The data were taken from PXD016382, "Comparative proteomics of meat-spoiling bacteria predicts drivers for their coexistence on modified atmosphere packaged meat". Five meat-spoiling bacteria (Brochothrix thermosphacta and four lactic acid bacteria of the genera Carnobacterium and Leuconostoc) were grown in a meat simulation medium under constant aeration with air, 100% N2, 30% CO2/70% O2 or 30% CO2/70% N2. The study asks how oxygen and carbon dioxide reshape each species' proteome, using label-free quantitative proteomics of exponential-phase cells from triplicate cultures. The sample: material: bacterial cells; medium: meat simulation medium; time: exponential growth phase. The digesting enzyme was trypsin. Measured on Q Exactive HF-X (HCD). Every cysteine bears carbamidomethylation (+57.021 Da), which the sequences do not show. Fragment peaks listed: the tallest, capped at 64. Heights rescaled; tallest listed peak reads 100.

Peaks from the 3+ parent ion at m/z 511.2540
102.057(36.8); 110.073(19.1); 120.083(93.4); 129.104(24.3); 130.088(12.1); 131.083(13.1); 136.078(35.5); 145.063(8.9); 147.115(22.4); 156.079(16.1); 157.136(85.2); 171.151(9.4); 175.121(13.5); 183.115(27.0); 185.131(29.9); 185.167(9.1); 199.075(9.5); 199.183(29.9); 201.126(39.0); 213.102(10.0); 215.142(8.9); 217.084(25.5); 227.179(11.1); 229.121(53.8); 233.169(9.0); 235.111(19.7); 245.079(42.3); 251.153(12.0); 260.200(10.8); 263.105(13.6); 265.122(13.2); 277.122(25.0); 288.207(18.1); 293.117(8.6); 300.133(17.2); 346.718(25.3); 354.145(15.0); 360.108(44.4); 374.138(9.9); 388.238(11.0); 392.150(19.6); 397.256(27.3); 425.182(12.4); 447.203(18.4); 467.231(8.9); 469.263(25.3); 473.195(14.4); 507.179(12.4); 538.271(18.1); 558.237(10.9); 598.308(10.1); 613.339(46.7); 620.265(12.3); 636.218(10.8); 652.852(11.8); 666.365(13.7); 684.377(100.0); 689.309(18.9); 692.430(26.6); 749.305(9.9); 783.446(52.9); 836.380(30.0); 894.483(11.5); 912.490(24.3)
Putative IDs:
#1 LDEDFEVATDHLK, probability 0.99
PTMs: none
Monoisotopic mass: 1530.7202 Da
Intensity explained: 48%
Backbone bonds with an ion: 8 of 12
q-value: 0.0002
From protein: Response regulator transcription factor (RAK27_01165, A0AAW9K1J1)
Location: 134-146
Organism: Carnobacterium maltaromaticum
Measured neutral mass: 1530.740 Da
Residues the ladder does not order: L1-D2, E3-D4, T9-H11
Identified fragments:
- y6, 684.38
- immonium F, 120.08
- b2, 229.12
- y7, 783.45
- y5, 613.34
- int(DED), 360.11
- a2, 201.13
- immonium E, 102.06
- y1-H2O, 129.10
- y8, 912.49
- y1, 147.12
- int(EDF), 392.15
- immonium H, 110.07
- int(TDH), 354.15
- b4, 473.20
- y6-H2O, 666.37
- int(ATDH), 425.18
- int(DEDF), 507.18
- b5, 620.27
- y1-NH3, 130.09
- y8-H2O, 894.48
- y2, 260.20
- b6, 749.31
- int(EDF-H2O), 374.14
- int(TDHL), 467.23